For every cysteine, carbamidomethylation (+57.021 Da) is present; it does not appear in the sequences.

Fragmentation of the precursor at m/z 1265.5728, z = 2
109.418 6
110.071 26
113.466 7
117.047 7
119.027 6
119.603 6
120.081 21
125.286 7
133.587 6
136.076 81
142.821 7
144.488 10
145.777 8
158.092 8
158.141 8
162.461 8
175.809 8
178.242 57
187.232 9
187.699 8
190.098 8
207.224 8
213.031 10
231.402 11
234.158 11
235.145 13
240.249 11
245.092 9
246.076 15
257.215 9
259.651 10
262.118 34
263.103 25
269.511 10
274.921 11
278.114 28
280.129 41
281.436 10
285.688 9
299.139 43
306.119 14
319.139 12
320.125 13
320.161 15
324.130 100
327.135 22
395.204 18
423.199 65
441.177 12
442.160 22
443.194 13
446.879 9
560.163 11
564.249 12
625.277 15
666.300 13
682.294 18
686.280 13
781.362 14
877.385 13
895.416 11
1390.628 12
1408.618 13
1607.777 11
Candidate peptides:
1. DAHVW(ox)GVNLDGNNVNFGVYYNF | 0.40
Observed mass: 2529.131 Da
Interpreted peaks:
110.071: imm H
120.081: imm F
136.076: imm Y
262.118: y2-H2O
263.103: y2-NH3
278.114: internal YN
280.129: y2
299.139: internal YY-CO
306.119: b3-H2O
319.139: internal NFG
320.161: internal GVY
324.130: b3
327.135: internal YY
395.204: a4
423.199: b4
441.177: internal YYN
443.194: y3
625.277: b5
682.294: b6
781.362: b7
877.385: b8-H2O
895.416: b8
1390.628: b13-H2O
1408.618: b13

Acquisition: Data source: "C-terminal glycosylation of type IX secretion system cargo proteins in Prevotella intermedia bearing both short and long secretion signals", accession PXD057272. In terms of species, the sample is from Prevotella intermedia ATCC 25611 = DSM 20706. Experimental condition: strain: ATCC 25611; medium: brain-heart infusion and tryptic soy broth with hemin, vitamin K and cysteine; time: 24 h growth. The protein sample was treated with trypsin for digestion. MS used: Orbitrap Fusion Lumos.